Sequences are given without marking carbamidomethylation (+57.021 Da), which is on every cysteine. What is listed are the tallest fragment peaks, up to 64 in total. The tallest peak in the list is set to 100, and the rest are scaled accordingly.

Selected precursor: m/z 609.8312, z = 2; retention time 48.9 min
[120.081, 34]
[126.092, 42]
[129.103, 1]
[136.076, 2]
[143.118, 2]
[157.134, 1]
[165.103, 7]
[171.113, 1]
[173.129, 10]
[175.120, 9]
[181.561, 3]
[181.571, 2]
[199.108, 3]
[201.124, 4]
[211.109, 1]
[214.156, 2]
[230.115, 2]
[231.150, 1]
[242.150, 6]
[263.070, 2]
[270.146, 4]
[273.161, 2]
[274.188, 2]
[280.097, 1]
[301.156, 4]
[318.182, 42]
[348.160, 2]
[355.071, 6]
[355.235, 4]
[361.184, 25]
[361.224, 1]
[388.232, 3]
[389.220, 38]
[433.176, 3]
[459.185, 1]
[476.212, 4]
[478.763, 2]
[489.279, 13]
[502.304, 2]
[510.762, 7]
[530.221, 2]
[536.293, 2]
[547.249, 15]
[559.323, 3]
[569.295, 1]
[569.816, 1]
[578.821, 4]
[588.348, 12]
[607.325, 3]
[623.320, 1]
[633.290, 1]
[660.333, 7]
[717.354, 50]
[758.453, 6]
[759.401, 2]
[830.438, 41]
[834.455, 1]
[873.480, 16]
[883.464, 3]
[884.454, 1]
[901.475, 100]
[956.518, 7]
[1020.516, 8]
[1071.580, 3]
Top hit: FK[+42.0106]ALGIADGER
Reliability: 99%
Mods: acetylation on K2
Chemical formula: C54H87N15O17
Explained intensity: 75%
Cleavages seen: 9 of 10
Protein's organism: Saccharomyces cerevisiae
Observed mass: 1217.648 Da
Explained peaks: {"901.475": "y9", "717.354": "y7", "318.182": "b2", "126.092": "imm(K(ac)-NH3)", "830.438": "y8", "389.220": "b3", "120.081": "imm(F)", "361.184": "y3", "547.249": "y5", "175.120": "y1", "660.333": "y6", "242.150": "internal K[+42.0106]A", "301.156": "b2-NH3", "476.212": "y4", "355.235": "internal K[+42.0106]AL", "1071.580": "y10", "559.323": "b5", "883.464": "y9-H2O", "214.156": "internal K[+42.0106]A-CO", "530.221": "y5-NH3", "502.304": "b4", "143.118": "imm(K(ac))", "536.293": "y10²⁺", "459.185": "y4-NH3", "171.113": "internal LG", "361.224": "a3", "884.454": "y9-NH3"}

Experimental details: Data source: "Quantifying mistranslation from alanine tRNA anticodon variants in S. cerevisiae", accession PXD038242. organism=Saccharomyces cerevisiae. Experimental condition: material: cells; medium: medium lacking leucine and uracil. Proteolysis: trypsin. MS2 spectra: HCD, acquired on Orbitrap Eclipse.